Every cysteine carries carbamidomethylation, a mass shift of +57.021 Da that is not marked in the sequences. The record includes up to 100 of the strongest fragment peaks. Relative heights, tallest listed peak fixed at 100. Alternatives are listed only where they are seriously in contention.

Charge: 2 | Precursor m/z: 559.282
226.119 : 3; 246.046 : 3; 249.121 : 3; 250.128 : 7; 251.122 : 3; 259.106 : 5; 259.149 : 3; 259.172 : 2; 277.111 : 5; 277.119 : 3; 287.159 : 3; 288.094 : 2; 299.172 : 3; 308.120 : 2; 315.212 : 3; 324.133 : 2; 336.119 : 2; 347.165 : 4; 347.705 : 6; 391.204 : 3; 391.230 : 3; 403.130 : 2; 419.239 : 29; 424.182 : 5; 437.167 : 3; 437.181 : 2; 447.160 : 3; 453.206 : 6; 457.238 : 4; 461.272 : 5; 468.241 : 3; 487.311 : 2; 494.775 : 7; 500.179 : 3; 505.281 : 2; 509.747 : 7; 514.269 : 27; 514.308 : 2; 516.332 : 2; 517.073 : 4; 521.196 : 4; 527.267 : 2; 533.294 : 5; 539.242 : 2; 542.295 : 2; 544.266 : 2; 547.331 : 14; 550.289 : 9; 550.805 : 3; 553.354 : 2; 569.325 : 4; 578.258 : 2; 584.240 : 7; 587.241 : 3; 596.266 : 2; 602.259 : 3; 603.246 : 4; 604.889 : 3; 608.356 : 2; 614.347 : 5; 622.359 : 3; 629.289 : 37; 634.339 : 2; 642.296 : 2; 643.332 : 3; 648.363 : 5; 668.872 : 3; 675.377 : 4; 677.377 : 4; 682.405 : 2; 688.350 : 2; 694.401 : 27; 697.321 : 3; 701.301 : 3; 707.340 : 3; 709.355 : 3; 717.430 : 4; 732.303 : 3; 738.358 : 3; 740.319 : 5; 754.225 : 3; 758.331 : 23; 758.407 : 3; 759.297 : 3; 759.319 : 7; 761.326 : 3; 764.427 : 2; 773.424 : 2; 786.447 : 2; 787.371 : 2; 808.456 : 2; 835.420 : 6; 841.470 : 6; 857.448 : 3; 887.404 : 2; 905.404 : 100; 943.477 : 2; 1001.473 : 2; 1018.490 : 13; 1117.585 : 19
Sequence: VLFEN[Deamidated]GYFK (prob. 99%)
Modifications: deamidation on N5
Elemental formula: C55H76N10O15
Theoretical neutral mass: 1116.5492 Da
Explained intensity: 39%
Bond coverage: 6 of 8
Source protein: Ribonucleoside-triphosphate reductase class III catalytic subunit (SAMN05444388_11233, A0A1M5TTG1)
Position in protein: 65-73
Order taken from the database: Y7-K9
Fragment ions:
- y4-NH3^2, 249.121
- N[Deamidated]GY internal, 336.119
- y7^2, 453.206
- y3, 457.238
- y8^2, 509.747
- y4, 514.269
- y5, 629.289
- y6-H2O, 740.319
- y6, 758.331
- y7-H2O, 887.404
- y7, 905.404
- y8-NH3, 1001.473
- y8, 1018.490

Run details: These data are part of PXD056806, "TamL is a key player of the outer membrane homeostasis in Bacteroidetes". The biological source of the sample is Flavobacterium johnsoniae. Recorded for this sample: medium: CYE medium. Digestion was done with trypsin. MS used: timsTOF Pro.